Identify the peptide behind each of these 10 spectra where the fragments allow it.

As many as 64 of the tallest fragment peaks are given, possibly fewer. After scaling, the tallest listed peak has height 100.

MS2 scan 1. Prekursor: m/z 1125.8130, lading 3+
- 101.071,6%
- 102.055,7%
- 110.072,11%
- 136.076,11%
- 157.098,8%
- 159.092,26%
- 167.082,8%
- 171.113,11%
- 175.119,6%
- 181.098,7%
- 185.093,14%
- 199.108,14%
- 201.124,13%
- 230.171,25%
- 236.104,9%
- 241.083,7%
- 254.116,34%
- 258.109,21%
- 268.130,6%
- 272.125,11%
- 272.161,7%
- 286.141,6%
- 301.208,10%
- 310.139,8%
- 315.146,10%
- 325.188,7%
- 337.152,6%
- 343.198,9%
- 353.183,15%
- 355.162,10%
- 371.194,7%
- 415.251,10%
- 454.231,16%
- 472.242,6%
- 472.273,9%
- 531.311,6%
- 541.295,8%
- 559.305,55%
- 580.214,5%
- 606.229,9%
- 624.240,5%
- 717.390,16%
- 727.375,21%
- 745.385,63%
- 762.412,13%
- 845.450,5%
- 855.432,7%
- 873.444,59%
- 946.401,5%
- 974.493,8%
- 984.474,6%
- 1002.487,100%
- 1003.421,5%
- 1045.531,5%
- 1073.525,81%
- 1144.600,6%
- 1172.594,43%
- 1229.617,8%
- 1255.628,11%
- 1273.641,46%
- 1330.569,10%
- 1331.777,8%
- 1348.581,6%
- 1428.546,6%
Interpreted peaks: 301.208 [b1 +[TMT6plex]-A]; 415.251 [b2 +N]; 472.273 [b3 +G]; 559.305 [b4 +S]; 745.385 [b5 +W]; 873.444 [b6 +Q]; 1002.487 [b7 +E]; 1073.525 [b8 +A]; 1172.594 [b9 +V]; 1273.641 [b10 +T]; 541.295 [b4-18]; 727.375 [b5-18]; 855.432 [b6-18]; 984.474 [b7-18]; 1255.628 [b10-18]; 531.311 [a4]; 717.390 [a5]; 845.450 [a6]; 974.493 [a7]; 1045.531 [a8]; 1144.600 [a9]; 157.098 [PS-28 internal]; 167.082 [PS-18 internal]; 171.113 [AV internal]; 181.098 [TP-18 internal]; 185.093 [PS internal]; 199.108 [TP internal]; 201.124 [VT internal]; 254.116 [PSS-18 internal]; 258.109 [QE internal]; 268.130 [TPS-18 internal]; 272.125 [PSS internal]; 272.161 [AVT internal]; 286.141 [TPS internal]; 315.146 [WQ internal]; 371.194 [PSSV internal]; 472.242 [PSSVT internal]; 101.071 [immonium Q]; 102.055 [immonium E]; 110.072 [immonium H]; 159.092 [immonium W]; 230.171 [tag ion]
Plausible peptides:
1. [TMT6plex]-ANGSWQEAVTPSSVTSPTEGPGSVHS[Phospho]DTS[Phospho]N - unlikely, 15%
2. [TMT6plex]-ANGSWQEAVTPSSVTSPTEGPGS[Phospho]VHSDTS[Phospho]N - unlikely, 10%
3. [TMT6plex]-ANGSWQEAVTPSSVTSPTEGPGS[Phospho]VHS[Phospho]DTSN - unlikely, 10%
4. [TMT6plex]-ANGSWQEAVTPSSVTS[Phospho]PTEGPGSVHS[Phospho]DTSN - unlikely, 5%
The fragments leave the site open.

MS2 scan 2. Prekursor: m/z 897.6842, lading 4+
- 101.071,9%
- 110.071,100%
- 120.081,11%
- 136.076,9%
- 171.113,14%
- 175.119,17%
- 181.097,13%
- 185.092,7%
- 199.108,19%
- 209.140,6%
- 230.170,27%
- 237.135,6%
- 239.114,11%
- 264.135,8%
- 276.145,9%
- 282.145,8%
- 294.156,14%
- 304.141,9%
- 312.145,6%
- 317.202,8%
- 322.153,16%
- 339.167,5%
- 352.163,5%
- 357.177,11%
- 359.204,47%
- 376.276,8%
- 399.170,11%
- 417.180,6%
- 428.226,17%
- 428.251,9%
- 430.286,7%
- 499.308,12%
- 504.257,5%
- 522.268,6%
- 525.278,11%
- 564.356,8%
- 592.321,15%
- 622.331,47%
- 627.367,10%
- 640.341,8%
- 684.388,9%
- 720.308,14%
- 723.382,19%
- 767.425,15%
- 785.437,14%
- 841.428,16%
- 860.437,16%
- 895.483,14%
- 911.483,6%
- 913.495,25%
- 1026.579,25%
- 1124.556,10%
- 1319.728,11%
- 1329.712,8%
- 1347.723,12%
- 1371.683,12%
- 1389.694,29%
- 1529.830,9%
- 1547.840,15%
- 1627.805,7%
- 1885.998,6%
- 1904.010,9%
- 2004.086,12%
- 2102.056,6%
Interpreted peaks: 175.119 [y1 +R]; 359.204 [y3 +PS]; 720.308 [y6 +PPS[Phospho]]; 317.202 [b1 +[TMT6plex]-S]; 430.286 [b2 +L]; 1124.556 [b8]; 428.226 [y4-98]; 525.278 [y5-98]; 622.331 [y6-98]; 723.382 [y7-98]; 860.437 [y8-98]; 1389.694 [y13-98]; 499.308 [b3-98]; 627.367 [b4-98]; 684.388 [b5-98]; 785.437 [b6-98]; 913.495 [b7-98]; 1026.579 [b8-98]; 1347.723 [b11-98]; 1547.840 [b13-98]; 1627.805 [b13-18]; 1904.010 [b17-98]; 171.113 [TP-28 internal]; 181.097 [TP-18 internal]; 185.092 [PS internal]; 199.108 [TP internal]; 209.140 [HV-28 internal]; 237.135 [HV internal]; 239.114 [HT internal]; 304.141 [PSH-18 internal]; 322.153 [PSH internal]; 357.177 [PTTG internal]; 417.180 [PTMS internal]; 522.268 [PSHVT internal]; 101.071 [immonium Q]; 110.071 [immonium H]; 230.170 [tag ion]
Plausible peptides:
1. [TMT6plex]-SLS[Phospho]QGTQLPSHVTPTTGVPTMSLHTPPS[Phospho]PSR - probable, 95%
2. [TMT6plex]-SLSQGT[Phospho]QLPSHVTPTTGVPTMSLHTPPS[Phospho]PSR - unlikely, 5%
The fragments leave the site open.

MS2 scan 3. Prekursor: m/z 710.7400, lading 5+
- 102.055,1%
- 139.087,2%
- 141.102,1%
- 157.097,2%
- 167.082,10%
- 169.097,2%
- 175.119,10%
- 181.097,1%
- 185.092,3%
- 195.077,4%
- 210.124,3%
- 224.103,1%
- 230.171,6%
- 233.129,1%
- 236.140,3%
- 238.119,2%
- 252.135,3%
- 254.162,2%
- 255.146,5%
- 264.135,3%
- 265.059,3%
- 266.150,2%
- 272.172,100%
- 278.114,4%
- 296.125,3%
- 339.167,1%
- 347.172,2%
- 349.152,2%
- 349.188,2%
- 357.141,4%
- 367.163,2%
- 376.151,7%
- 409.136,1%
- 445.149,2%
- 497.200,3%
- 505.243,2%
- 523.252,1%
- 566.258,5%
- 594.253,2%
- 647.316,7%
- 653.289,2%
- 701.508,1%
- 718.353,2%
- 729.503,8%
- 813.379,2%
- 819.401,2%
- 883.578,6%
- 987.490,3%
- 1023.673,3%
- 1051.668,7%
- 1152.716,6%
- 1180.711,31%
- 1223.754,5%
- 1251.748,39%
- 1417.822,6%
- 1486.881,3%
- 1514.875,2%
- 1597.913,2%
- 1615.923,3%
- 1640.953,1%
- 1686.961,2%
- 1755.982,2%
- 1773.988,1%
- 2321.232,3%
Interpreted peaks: 175.119 [y1 +R]; 272.172 [y2 +P]; 647.316 [y5 +PYD]; 718.353 [y6 +A]; 819.401 [y7 +T]; 987.490 [y9 +PA]; 729.503 [b3 +[TMT6plex]-AAK[TMT6plex]]; 883.578 [b5 +PG]; 1051.668 [b7 +PA]; 1180.711 [b8 +E]; 1251.748 [b9 +A]; 254.162 [y2-18]; 255.146 [y2-17]; 1417.822 [b11-98]; 1514.875 [b12-98]; 1615.923 [b13-98]; 1686.961 [b14-98]; 1773.988 [b15-98]; 701.508 [a3]; 1023.673 [a7]; 1152.716 [a8]; 1223.754 [a9]; 141.102 [PA-28 internal]; 157.097 [SP-28 internal]; 167.082 [SP-18 internal]; 169.097 [PA internal]; 185.092 [SP internal]; 252.135 [PGP internal]; 265.059 [PS[Phospho] internal]; 266.150 [PPA internal]; 357.141 [PSGD internal]; 376.151 [PYD internal]; 523.252 [PGPAEA internal]; 102.055 [immonium E]; 230.171 [tag ion]
Plausible peptides:
1. [TMT6plex]-AAK[TMT6plex]PGPAEAPS[Phospho]PTASPSGDAS[Phospho]PPATAPYDPR - likely, 65%
2. [TMT6plex]-AAK[TMT6plex]PGPAEAPS[Phospho]PTASPS[Phospho]GDASPPATAPYDPR - unlikely, 10%
3. [TMT6plex]-AAK[TMT6plex]PGPAEAPSPTAS[Phospho]PSGDAS[Phospho]PPATAPYDPR - unlikely, 10%
4. [TMT6plex]-AAK[TMT6plex]PGPAEAPS[Phospho]PTAS[Phospho]PSGDASPPATAPYDPR - unlikely, 5%
The fragments leave the site open.

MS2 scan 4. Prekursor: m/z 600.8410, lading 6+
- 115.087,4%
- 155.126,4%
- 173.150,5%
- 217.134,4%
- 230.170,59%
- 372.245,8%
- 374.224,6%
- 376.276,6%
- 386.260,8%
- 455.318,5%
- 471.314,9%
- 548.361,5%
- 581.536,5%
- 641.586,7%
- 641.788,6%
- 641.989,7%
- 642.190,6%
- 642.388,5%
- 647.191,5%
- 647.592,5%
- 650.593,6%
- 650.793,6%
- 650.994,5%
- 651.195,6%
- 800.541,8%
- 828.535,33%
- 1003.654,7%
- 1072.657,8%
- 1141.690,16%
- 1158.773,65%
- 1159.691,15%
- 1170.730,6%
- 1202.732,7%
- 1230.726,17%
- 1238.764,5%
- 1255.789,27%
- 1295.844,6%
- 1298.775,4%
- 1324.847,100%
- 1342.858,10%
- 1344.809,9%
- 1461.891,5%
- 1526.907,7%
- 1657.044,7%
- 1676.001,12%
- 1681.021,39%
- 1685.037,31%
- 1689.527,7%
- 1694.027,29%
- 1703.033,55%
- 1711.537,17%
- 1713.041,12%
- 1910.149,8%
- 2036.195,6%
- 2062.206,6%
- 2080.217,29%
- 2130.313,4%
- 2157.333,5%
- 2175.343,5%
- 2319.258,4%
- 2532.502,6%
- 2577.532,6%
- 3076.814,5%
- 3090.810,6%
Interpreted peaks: 376.276 [y1 +K[TMT6plex]]; 548.361 [y3 +AT]; 1158.773 [y6 +PK[TMT6plex]R]; 374.224 [b2 +[TMT6plex]-SG]; 828.535 [b4 +PK[TMT6plex]]; 1072.657 [b6 +PF]; 1159.691 [b7 +S]; 1230.726 [b8 +A]; 1685.037 [b10 +PK[TMT6plex]]; 1910.149 [b12 +PQ]; 1324.847 [y8-98]; 2080.217 [b14-98]; 800.541 [a4]; 1202.732 [a8]; 1657.044 [a10]; 230.170 [tag ion]
Plausible peptides:
1. [TMT6plex]-SGPK[TMT6plex]PFSAPK[TMT6plex]PQTS[Phospho]PS[Phospho]PK[TMT6plex]RATK[TMT6plex] - probable, 90%

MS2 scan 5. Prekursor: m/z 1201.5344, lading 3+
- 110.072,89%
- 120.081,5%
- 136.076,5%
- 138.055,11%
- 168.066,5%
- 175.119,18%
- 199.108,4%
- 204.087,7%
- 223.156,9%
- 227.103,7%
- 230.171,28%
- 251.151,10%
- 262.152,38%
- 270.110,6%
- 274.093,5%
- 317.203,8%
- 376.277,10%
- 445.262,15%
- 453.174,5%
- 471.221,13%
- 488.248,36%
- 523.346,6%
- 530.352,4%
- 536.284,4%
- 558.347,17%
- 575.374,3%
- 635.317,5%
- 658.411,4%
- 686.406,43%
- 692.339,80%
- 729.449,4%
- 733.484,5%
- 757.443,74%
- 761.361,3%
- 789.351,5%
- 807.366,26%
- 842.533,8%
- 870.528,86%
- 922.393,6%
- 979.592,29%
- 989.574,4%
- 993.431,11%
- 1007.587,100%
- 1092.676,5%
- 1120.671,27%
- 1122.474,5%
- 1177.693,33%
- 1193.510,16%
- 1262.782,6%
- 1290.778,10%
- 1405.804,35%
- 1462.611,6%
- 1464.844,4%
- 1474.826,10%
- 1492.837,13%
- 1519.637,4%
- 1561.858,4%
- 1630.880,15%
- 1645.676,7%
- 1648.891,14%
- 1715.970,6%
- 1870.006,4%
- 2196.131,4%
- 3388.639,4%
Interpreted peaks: 175.119 [y1 +R]; 262.152 [y2 +S]; 488.248 [y4 +PE]; 635.317 [y5 +F]; 692.339 [y6 +G]; 807.366 [y7 +D]; 922.393 [y8 +D]; 993.431 [y9 +A]; 1122.474 [y10 +E]; 1193.510 [y11 +A]; 1462.611 [y14 +PGD]; 1519.637 [y15 +G]; 317.203 [b1 +[TMT6plex]-S]; 445.262 [b2 +Q]; 558.347 [b3 +L]; 686.406 [b4 +Q]; 757.443 [b5 +A]; 870.528 [b6 +L]; 1007.587 [b7 +H]; 1120.671 [b8 +I]; 1177.693 [b9 +G]; 1290.778 [b10 +L]; 1405.804 [b11 +D]; 1492.837 [b12 +S]; 471.221 [y4-17]; 789.351 [y7-18]; 1645.676 [y17-98]; 989.574 [b7-18]; 1474.826 [b12-18]; 1561.858 [b13-18]; 1648.891 [b14-98]; 530.352 [a3]; 658.411 [a4]; 729.449 [a5]; 842.533 [a6]; 979.592 [a7]; 1092.676 [a8]; 1262.782 [a10]; 1464.844 [a12]; 199.108 [PE-28 internal]; 223.156 [LH-28 internal]; 227.103 [PE internal]; 251.151 [LH internal]; 270.110 [PGD internal]; 110.072 [immonium H]; 120.081 [immonium F]; 230.171 [tag ion]
Plausible peptides:
1. [TMT6plex]-SQLQALHIGLDSSS[Phospho]IGS[Phospho]GPGDAEADDGFPESR - possible, 50%
2. [TMT6plex]-SQLQALHIGLDSS[Phospho]SIGS[Phospho]GPGDAEADDGFPESR - possible, 40%
The fragments leave the site open.

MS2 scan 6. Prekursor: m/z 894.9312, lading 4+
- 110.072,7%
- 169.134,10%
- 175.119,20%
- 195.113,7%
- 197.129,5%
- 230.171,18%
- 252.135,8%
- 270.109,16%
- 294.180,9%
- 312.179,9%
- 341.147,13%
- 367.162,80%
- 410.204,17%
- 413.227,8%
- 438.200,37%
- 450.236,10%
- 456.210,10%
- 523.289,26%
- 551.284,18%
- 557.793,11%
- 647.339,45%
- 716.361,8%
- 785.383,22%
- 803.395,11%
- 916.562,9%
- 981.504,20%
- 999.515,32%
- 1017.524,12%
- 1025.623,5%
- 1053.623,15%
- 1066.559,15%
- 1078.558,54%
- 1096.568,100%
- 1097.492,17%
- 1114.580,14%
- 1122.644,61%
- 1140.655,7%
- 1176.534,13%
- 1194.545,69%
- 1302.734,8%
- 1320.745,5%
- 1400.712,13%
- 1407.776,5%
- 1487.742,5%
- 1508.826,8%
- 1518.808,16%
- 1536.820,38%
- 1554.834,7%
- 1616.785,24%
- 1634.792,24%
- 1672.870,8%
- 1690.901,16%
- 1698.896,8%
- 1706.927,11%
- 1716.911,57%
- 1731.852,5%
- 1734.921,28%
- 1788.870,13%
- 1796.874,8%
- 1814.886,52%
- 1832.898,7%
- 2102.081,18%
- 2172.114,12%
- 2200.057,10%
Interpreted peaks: 175.119 [y1 +R]; 312.179 [y2 +H]; 413.227 [y3 +T]; 647.339 [y5 +PH]; 1097.492 [y9]; 1194.545 [y10 +P]; 916.562 [b4]; 1053.623 [b5 +H]; 1634.792 [b10]; 1731.852 [b11 +P]; 1832.898 [b12 +T]; 716.361 [y6-98]; 803.395 [y7-98]; 999.515 [y9-98]; 1096.568 [y10-98]; 1176.534 [y10-18]; 1122.644 [b6-98]; 1320.745 [b8-98]; 1400.712 [b8-18]; 1407.776 [b9-98]; 1487.742 [b9-18]; 1536.820 [b10-98]; 1616.785 [b10-18]; 1734.921 [b12-98]; 1814.886 [b12-18]; 2172.114 [b17-98]; 1025.623 [a5]; 1788.870 [precursor^2]; 169.134 [PV-28 internal]; 195.113 [PP internal]; 197.129 [PV internal]; 252.135 [PPG internal]; 270.109 [PGD internal]; 294.180 [PPV internal]; 341.147 [PGDA internal]; 367.162 [PPGD internal]; 438.200 [PPGDA internal]; 450.236 [PTPPG internal]; 551.284 [PPGDAL internal]; 110.072 [immonium H]; 230.171 [tag ion]
Plausible peptides:
1. [TMT6plex]-NSQK[TMT6plex]HS[Phospho]PTSEPTPPGDALPPVSS[Phospho]PHTHR - likely, 65%
2. [TMT6plex]-NSQK[TMT6plex]HSPT[Phospho]SEPTPPGDALPPVSS[Phospho]PHTHR - unlikely, 20%
3. [TMT6plex]-NSQK[TMT6plex]HSPTS[Phospho]EPTPPGDALPPVSS[Phospho]PHTHR - unlikely, 5%
The fragments leave the site open.

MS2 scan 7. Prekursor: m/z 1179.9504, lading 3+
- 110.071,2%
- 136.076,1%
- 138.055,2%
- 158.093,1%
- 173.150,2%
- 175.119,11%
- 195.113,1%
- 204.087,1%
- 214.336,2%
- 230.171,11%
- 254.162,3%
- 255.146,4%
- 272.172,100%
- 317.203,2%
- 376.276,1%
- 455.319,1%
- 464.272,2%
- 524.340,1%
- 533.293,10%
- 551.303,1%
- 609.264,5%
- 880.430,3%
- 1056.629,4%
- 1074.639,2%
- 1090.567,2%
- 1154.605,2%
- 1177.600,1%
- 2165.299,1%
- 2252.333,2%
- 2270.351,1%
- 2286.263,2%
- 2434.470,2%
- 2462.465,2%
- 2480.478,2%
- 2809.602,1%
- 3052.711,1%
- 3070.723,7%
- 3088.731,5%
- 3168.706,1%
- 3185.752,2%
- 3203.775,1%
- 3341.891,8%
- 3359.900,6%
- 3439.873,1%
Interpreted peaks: 175.119 [y1 +R]; 272.172 [y2 +P]; 880.430 [y10]; 1090.567 [y12 +PL]; 1177.600 [y13 +S]; 2286.263 [y21]; 317.203 [b1 +[TMT6plex]-S]; 464.272 [b2 +F]; 158.093 [y1-17]; 254.162 [y2-18]; 255.146 [y2-17]; 2809.602 [y24-98]; 533.293 [b3-98]; 1154.605 [b6-98]; 3168.706 [b25-98]; 455.319 [PK[TMT6plex] internal]; 230.171 [tag ion]
Plausible peptides:
1. [TMT6plex]-SFS[Phospho]PK[TMT6plex]S[Phospho]PLELGEK[TMT6plex]LSPLPGGPGAGDPR - likely, 80%

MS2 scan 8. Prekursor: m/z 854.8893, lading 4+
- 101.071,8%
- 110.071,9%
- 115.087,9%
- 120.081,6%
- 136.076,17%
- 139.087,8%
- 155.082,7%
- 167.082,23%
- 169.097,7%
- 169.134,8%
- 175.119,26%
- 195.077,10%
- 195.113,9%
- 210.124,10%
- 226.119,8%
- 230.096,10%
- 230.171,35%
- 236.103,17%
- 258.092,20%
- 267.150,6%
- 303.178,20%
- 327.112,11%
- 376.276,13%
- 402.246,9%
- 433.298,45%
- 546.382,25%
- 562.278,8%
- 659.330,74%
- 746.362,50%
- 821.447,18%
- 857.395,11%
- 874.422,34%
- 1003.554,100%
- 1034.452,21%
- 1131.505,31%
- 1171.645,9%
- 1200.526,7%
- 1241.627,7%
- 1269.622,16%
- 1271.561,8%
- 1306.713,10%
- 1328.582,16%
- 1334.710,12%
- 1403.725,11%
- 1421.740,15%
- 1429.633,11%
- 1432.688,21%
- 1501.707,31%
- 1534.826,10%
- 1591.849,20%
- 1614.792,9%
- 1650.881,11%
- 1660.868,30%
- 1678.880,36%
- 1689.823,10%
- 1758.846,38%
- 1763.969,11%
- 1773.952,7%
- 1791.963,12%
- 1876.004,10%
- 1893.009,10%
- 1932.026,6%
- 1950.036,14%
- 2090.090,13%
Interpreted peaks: 175.119 [y1 +R]; 303.178 [y2 +Q]; 402.246 [y3 +V]; 562.278 [y4 +C[Carbamidomethyl]]; 659.330 [y5 +P]; 746.362 [y6 +S]; 874.422 [y7 +Q]; 1034.452 [y8 +C[Carbamidomethyl]]; 1131.505 [y9 +P]; 821.447 [b6]; 1269.622 [b10]; 1432.688 [b11 +Y]; 1689.823 [b14 +SLG]; 857.395 [y7-17]; 1200.526 [y10-98]; 1271.561 [y11-98]; 1328.582 [y12-98]; 1429.633 [y13-98]; 1003.554 [b8-98]; 1171.645 [b10-98]; 1334.710 [b11-98]; 1421.740 [b12-98]; 1501.707 [b12-18]; 1534.826 [b13-98]; 1614.792 [b13-18]; 1591.849 [b14-98]; 1678.880 [b15-98]; 1758.846 [b15-18]; 1791.963 [b16-98]; 1893.009 [b17-98]; 1950.036 [b18-98]; 1241.627 [a10]; 169.097 [PA internal]; 230.096 [PC[Carbamidomethyl]-28 internal]; 258.092 [PC[Carbamidomethyl] internal]; 101.071 [immonium Q]; 120.081 [immonium F]; 136.076 [immonium Y]; 230.171 [tag ion]
Plausible peptides:
1. [TMT6plex]-GSFSGRLS[Phospho]PAYSLGSLTGAS[Phospho]PC[Carbamidomethyl]QSPC[Carbamidomethyl]VQR - probable, 95%

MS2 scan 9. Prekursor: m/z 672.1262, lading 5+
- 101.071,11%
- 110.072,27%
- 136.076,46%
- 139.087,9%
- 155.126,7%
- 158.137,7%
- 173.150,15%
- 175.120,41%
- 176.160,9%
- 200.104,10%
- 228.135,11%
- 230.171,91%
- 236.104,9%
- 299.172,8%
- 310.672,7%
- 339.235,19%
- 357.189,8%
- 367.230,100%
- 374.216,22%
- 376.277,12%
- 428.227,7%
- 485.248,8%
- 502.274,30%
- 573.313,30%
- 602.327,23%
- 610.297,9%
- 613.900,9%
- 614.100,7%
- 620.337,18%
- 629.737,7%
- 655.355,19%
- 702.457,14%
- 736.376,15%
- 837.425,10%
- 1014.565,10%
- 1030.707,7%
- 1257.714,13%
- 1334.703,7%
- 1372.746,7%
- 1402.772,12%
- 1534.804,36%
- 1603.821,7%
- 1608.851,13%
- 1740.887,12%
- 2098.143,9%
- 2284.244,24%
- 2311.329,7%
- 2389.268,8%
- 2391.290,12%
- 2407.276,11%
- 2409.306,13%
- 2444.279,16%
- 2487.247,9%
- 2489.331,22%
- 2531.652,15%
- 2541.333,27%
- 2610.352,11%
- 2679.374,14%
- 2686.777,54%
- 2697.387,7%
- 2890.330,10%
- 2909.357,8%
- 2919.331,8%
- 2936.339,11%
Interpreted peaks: 175.120 [y1 +R]; 374.216 [y3 +AQ]; 502.274 [y4 +Q]; 573.313 [y5 +A]; 736.376 [y6 +Y]; 837.425 [y7 +T]; 1534.804 [y13]; 367.230 [b1 +[TMT6plex]-H]; 357.189 [y3-17]; 485.248 [y4-17]; 1603.821 [y14-98]; 1740.887 [y15-98]; 2098.143 [y16-98]; 2284.244 [y18-98]; 2444.279 [y19-98]; 2541.333 [y20-98]; 620.337 [b4-98]; 310.672 [b4-98^2]; 339.235 [a1]; 200.104 [AQ internal]; 101.071 [immonium Q]; 110.072 [immonium H]; 136.076 [immonium Y]; 230.171 [tag ion]
Plausible peptides:
1. [TMT6plex]-HPSS[Phospho]PC[Carbamidomethyl]SVK[TMT6plex]HS[Phospho]PTRETLTYAQAQR - probable, 85%
2. [TMT6plex]-HPS[Phospho]SPC[Carbamidomethyl]SVK[TMT6plex]HS[Phospho]PTRETLTYAQAQR - unlikely, 15%
The fragments leave the site open.

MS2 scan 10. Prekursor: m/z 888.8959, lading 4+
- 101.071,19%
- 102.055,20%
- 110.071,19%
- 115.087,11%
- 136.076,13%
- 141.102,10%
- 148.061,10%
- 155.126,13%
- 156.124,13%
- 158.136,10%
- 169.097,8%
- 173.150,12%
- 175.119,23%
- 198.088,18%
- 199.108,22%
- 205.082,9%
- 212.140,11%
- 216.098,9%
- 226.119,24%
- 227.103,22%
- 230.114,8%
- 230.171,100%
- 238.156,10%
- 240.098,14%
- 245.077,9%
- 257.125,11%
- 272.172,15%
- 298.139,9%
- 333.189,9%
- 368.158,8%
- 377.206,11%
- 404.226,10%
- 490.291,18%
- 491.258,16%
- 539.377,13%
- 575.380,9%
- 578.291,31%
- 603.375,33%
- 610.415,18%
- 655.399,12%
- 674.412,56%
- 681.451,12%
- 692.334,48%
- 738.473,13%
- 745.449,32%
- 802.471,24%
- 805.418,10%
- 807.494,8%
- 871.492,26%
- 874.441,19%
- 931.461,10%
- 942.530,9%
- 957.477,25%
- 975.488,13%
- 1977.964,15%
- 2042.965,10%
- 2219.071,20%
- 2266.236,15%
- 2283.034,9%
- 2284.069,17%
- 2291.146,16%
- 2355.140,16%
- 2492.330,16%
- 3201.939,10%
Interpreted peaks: 175.119 [y1 +R]; 333.189 [y3 +TG]; 404.226 [y4 +A]; 491.258 [y5 +S]; 578.291 [y6 +S]; 692.334 [y7 +N]; 805.418 [y8 +L]; 377.206 [b1 +[TMT6plex]-M[Oxidation]]; 490.291 [b2 +L]; 603.375 [b3 +L]; 674.412 [b4 +A]; 745.449 [b5 +A]; 802.471 [b6 +G]; 874.441 [y9-98]; 975.488 [y10-98]; 539.377 [b3-64]; 610.415 [b4-64]; 681.451 [b5-64]; 738.473 [b6-64]; 871.492 [b7-98]; 942.530 [b8-98]; 575.380 [a3]; 198.088 [ASG-18 internal]; 216.098 [ASG internal]; 230.114 [AAS internal]; 110.071 [immonium H]; 230.171 [tag ion]
Plausible peptides:
1. [TMT6plex]-M[Oxidation]LLAAGS[Phospho]AASGNNHRDDDTASVTS[Phospho]LNSSATGR - unlikely, 30%
2. [TMT6plex]-M[Oxidation]LLAAGSAASGNNHRDDDTAS[Phospho]VTS[Phospho]LNSSATGR - unlikely, 25%
3. [TMT6plex]-M[Oxidation]LLAAGSAASGNNHRDDDT[Phospho]ASVTS[Phospho]LNSSATGR - unlikely, 20%
4. [TMT6plex]-M[Oxidation]LLAAGSAAS[Phospho]GNNHRDDDTASVTS[Phospho]LNSSATGR - unlikely, 20%
The fragments leave the site open.

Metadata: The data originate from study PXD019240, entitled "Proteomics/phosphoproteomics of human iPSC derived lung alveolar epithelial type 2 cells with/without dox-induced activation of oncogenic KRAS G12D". Species: Homo sapiens. Proteins were cut into peptides with trypsin. Measured on Q Exactive HF-X. The software merged each recognised isotope cluster into one peak at charge 1.